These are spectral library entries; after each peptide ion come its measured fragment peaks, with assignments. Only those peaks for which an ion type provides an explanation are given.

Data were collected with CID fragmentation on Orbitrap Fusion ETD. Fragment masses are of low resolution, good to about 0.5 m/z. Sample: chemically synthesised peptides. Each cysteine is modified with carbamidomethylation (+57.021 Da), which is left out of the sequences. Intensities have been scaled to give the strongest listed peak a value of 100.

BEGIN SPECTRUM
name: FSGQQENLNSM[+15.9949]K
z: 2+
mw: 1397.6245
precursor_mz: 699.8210
"m/z","norm. int.","annotation"
"235.15","8","b2"
"381.15","27","y3"
"420.20","15","b4"
"478.23","9","y4-NH3"
"495.20","49","y4"
"496.18","9","y4 isotope"
"531.25","9","b5-NH3"
"548.24","16","b5"
"582.85","44","y10++"
"608.35","19","y5"
"626.34","24","y11++"
"677.40","36","b6"
"678.48","14","b6 isotope"
"690.64","100","precursor-H2O++"
"722.41","50","y6"
"774.27","9","b7-NH3"
"851.39","61","y7"
"852.36","9","y7 isotope"
"887.34","14","b8-NH3"
"904.44","21","b8"
"962.40","25","y8-NH3"
"979.43","65","y8"
"980.47","11","y8 isotope"
"1001.43","12","b9-NH3"
"1018.51","13","b9"
"1164.49","12","y10"
END SPECTRUM
Estimated probability: 99%

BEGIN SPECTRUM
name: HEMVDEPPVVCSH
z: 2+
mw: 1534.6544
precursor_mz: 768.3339
"m/z","norm. int.","annotation"
"267.09","10","b2"
"380.17","15","b3-H2O"
"497.23","16","b4"
"502.19","16","y4"
"584.26","13","a5"
"594.30","13","b5-H2O"
"612.27","32","b5"
"635.32","15","y11++"
"723.36","14","b6-H2O"
"741.30","56","b6"
"742.34","14","b6 isotope"
"759.11","100","precursor-H2O++"
"795.42","85","y7"
"796.40","16","y7 isotope"
"906.43","23","y8-H2O"
"924.48","17","y8"
"1034.49","19","b9"
"1039.40","32","y9"
"1133.53","22","b10"
"1138.56","15","y10"
"1269.56","34","y11"
END SPECTRUM
Estimated probability: 99%

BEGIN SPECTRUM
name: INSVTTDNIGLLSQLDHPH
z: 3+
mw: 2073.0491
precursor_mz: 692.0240
"m/z","norm. int.","annotation"
"228.11","6","b2"
"297.12","5","b3-H2O"
"315.17","3","b3"
"610.50","29","y17-H2O+++"
"648.56","10","y18-H2O+++"
"780.62","17","y14++"
"831.12","100","y15++"
"833.36","5","y7"
"880.69","29","y16++"
"915.20","29","y17-H2O++"
"924.22","96","y17++"
"981.18","18","y18++"
END SPECTRUM
Estimated probability: 99%

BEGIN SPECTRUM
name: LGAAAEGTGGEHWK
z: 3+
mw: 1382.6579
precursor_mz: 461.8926
"m/z","norm. int.","annotation"
"171.04","8","b2"
"242.15","6","b3"
"333.21","5","y2"
"453.25","26","y3-NH3"
"455.77","93","precursor-H2O+++"
"527.24","12","y10-H2O++"
"536.40","25","y10++"
"572.01","32","y11++"
"599.29","4","y4"
"607.50","73","y12++"
"635.99","100","y13++"
"656.27","10","y5"
"657.33","5","y5 isotope"
END SPECTRUM
Estimated probability: 99%

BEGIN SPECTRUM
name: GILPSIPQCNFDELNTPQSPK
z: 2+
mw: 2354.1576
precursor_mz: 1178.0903
"m/z","norm. int.","annotation"
"556.30","32","y5"
"557.29","4","y5 isotope"
"563.38","6","b6-H2O"
"581.40","9","b6"
"657.37","10","y6"
"771.38","12","y7"
"884.51","15","y8"
"888.04","85","y15++"
"966.53","4","b9"
"1013.52","28","y9"
"1014.53","6","y9 isotope"
"1027.79","23","y18-H2O++"
"1036.49","100","y18++"
"1128.51","16","y10"
"1129.52","6","y10 isotope"
"1227.64","4","b11"
"1275.62","11","y11"
"1342.70","14","b12"
"1389.63","10","y12"
"1471.65","6","b13"
"1549.67","16","y13"
"1550.68","5","y13 isotope"
"1584.76","7","b14"
"1698.78","6","b15"
"1756.72","6","y15-H2O"
"1774.81","89","y15"
"1775.83","35","y15 isotope"
"1799.80","18","b16"
"1800.81","5","b16 isotope"
END SPECTRUM
Estimated probability: 99%